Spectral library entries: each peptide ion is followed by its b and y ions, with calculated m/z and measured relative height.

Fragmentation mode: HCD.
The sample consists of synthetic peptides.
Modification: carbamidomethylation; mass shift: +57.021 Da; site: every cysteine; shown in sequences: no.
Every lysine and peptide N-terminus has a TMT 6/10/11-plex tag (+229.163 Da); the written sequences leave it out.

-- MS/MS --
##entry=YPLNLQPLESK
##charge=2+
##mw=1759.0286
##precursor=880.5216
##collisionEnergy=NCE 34
# m/z,Abundance (%),label
376.276,16,y1+
393.234,100,b1+
463.308,32,y2+
490.286,5,b2+
592.350,12,y3+
603.370,11,b3+
684.408,7,y10++
705.434,3,y4+
717.413,17,b4+
802.487,86,y5+
830.497,13,b5+
930.546,14,y6+
958.556,23,b6+
1043.630,6,y7+
1157.673,5,y8+
1168.693,2,b8+
1270.757,2,y9+
1297.735,3,b9+
1367.810,24,y10+

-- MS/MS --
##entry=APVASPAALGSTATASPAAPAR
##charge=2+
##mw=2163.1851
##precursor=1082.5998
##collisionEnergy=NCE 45
# m/z,Abundance (%),label
175.119,32,y1+
301.207,100,b1+
343.209,20,y3+
398.260,25,b2+
414.246,12,y4+
485.283,2,y5+
497.328,38,b3+
568.366,29,b4+
582.336,22,y6+
655.398,18,b5+
669.368,9,y7+
740.405,9,y8+
823.488,9,b7+
841.453,3,y9+
894.525,11,b8+
912.490,8,y10+
1007.609,3,b9+
1013.537,5,y11+
1100.569,4,y12+
1157.591,14,y13+
1270.675,7,y14+
1341.712,4,y15+
1412.749,2,y16+
1509.802,12,y17+
1667.871,5,y19+

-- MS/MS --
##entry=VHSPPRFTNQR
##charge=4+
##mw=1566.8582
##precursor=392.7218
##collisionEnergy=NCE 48
# m/z,Abundance (%),label
175.119,33,y1+
233.652,12,b2++
277.168,3,b3++
329.239,100,b1+
417.220,6,y3+
459.749,11,y7++
466.298,14,b2+
508.275,3,y8++
518.268,8,y4+
553.330,2,b3+
633.351,3,b9++
665.337,16,y5+

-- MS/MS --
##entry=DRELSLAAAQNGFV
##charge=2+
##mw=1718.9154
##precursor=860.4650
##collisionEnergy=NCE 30
# m/z,Abundance (%),label
265.155,30,y2+
345.197,20,b1+
507.793,25,b7++
543.311,50,b8++
578.830,45,b9++
630.341,5,b3+
642.859,100,b10++
699.881,35,b11++
728.391,45,b12++
743.425,10,b4+
801.925,25,b13++
830.457,10,b5+
943.541,15,b6+
1014.578,25,b7+
1085.615,30,b8+
1156.652,30,b9+
1284.711,25,b10+

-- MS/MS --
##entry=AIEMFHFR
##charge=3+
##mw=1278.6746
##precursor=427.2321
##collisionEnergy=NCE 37
# m/z,Abundance (%),label
175.119,41,y1+
230.127,32,y3++
301.207,54,b1+
303.661,4,y4++
322.187,45,y2+
369.181,3,y5++
414.291,61,b2+
459.246,48,y3+
543.334,100,b3+
606.315,30,y4+
674.374,24,b4+
737.355,10,y5+
821.443,2,b5+
866.398,7,y6+
979.482,2,y7+

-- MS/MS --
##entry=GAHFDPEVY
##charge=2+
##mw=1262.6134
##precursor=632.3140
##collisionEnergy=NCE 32
# m/z,Abundance (%),label
182.081,5,y1+
281.150,6,y2+
287.192,1,b1+
321.682,2,b4++
358.229,9,b2+
379.195,99,b5++
427.722,14,b6++
492.243,73,b7++
495.288,32,b3+
507.245,8,y4+
541.777,5,b8++
642.356,16,b4+
757.383,100,b5+
983.478,11,b7+

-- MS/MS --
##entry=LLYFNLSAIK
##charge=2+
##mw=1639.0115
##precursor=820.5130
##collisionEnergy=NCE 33
# m/z,Abundance (%),label
343.254,90,b1+
376.276,75,y1+
456.338,100,b2+
489.360,27,y2+
560.397,25,y3+
619.402,60,b3+
647.429,47,y4+
760.513,20,y5+
766.470,25,b4+
874.556,37,y6+
880.513,41,b5+
993.597,22,b6+
1021.624,44,y7+
1080.629,18,b7+
1151.666,22,b8+
1184.688,49,y8+
1264.750,23,b9+
1297.772,35,y9+

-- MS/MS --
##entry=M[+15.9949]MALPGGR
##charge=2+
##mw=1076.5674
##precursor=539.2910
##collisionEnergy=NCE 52
# m/z,Abundance (%),label
175.119,89,y1+
232.140,9,y2+
289.162,7,y3+
386.215,100,y4+
499.299,16,y5+
508.246,22,b2+
570.336,40,y6+
579.283,13,b3+
692.367,2,b4+